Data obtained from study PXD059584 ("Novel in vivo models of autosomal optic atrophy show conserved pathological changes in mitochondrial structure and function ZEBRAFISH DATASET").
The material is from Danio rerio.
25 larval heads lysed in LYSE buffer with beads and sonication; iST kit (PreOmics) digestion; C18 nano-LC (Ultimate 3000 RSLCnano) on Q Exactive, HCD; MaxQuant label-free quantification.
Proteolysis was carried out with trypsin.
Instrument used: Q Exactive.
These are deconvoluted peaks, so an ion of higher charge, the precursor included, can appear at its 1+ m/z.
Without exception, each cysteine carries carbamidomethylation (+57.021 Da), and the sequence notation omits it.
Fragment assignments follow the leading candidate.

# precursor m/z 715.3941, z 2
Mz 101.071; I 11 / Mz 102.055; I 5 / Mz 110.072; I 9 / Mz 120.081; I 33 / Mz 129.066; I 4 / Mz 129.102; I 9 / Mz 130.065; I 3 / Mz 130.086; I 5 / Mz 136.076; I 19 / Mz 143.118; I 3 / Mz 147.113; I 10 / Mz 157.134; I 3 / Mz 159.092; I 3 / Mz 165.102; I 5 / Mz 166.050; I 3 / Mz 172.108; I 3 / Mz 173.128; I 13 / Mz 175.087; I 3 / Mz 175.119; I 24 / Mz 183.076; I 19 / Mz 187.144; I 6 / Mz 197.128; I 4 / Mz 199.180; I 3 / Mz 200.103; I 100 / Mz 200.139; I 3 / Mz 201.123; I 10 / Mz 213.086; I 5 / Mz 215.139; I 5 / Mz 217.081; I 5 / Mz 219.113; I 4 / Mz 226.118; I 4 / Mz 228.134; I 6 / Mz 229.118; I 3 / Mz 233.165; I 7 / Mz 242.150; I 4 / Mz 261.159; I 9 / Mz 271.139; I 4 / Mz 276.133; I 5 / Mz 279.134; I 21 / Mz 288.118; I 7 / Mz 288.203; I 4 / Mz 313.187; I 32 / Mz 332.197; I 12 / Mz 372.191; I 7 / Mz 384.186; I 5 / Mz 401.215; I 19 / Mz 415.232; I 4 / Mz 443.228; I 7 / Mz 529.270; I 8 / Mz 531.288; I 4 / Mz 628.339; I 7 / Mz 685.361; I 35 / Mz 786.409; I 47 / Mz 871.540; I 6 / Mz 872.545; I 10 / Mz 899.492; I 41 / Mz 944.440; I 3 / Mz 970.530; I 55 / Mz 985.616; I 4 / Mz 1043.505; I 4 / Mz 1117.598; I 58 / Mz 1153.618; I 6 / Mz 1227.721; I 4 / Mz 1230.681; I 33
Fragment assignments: y1 at 175.119 | y3 at 401.215 | y4 at 529.270 | y5 at 628.339 | y6 at 685.361 | y7 at 786.409 | y8 at 899.492 | y9 at 970.530 | y10 at 1117.598 | y11 at 1230.681 | b2 at 200.103 | b3 at 313.187 | b5 at 531.288 | y3-NH3 at 384.186 | b2-NH3 at 183.076 | b4-NH3 at 443.228 | a2 at 172.108 | LT-CO internal at 187.144 | LT-H2O internal at 197.128 | VQ-CO internal at 200.139 | LT internal at 215.139 | FA internal at 219.113 | QP internal at 226.118 | VQ internal at 228.134 | LF-CO internal at 233.165 | QL internal at 242.150 | LF internal at 261.159 | LFA internal at 332.197 | imm(Q) at 101.071 | imm(E) at 102.055 | imm(F) at 120.081
Suggested sequence: AQLFALTGVQPER (99%)
Modifications: none | Mass error: +0.8 ppm | Share of listed intensity explained: 74% | Bonds covered: 10 of 12 | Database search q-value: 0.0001 | Organism: Danio rerio | Observed mass: 1428.774 Da | Order not shown by the fragments: A1-Q2, P11-E12